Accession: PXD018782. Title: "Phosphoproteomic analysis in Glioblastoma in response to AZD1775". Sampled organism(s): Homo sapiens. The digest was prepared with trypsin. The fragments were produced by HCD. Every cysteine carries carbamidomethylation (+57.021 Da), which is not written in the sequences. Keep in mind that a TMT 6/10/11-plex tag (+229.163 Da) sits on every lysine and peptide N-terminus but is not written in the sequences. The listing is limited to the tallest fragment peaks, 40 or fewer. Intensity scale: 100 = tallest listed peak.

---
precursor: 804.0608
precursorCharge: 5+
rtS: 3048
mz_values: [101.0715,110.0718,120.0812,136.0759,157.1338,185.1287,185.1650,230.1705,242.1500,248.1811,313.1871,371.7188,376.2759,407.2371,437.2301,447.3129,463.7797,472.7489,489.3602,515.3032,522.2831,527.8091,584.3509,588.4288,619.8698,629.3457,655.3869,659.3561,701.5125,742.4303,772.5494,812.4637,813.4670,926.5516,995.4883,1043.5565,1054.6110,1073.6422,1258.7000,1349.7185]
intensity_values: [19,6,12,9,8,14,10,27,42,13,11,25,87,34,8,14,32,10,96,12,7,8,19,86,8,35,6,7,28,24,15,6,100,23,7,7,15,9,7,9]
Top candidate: VADNLAIQLAAVTEDKYEILQSVDDAAIVIK
Match probability: 90%
Other contenders: none
PTMs: only the fixed ones
Elemental formula: C172[13C]12H306N39[15N]3O56
Calculated monoisotopic mass: 4015.2701 Da
Matched intensity: 73%
Backbone bonds with an ion: 13 of 30
Protein: Interleukin enhancer-binding factor 3 (ILF3, Q12906)
Protein positions: 128-158
Species: Homo sapiens
Order taken from the database: V1-D3, L9-I19, L20-V23, D24-A26
Peak labels: {"immonium Q": 101.0715, "immonium Y": 136.0759, "int LA-CO": 157.1338, "int LA": 185.1287, "cleaved tag": 230.1705, "int IQ": 242.1500, "int AIQ": 313.1871, "y1": 376.2759, "y2": 489.3602, "b3": 515.3032, "y3": 588.4288, "b4": 629.3457, "y4": 701.5125, "b5": 742.4303, "y5": 772.5494, "b6": 813.4670, "b7": 926.5516, "b8": 1054.6110, "y8": 1073.6422, "b19++": 1258.7000}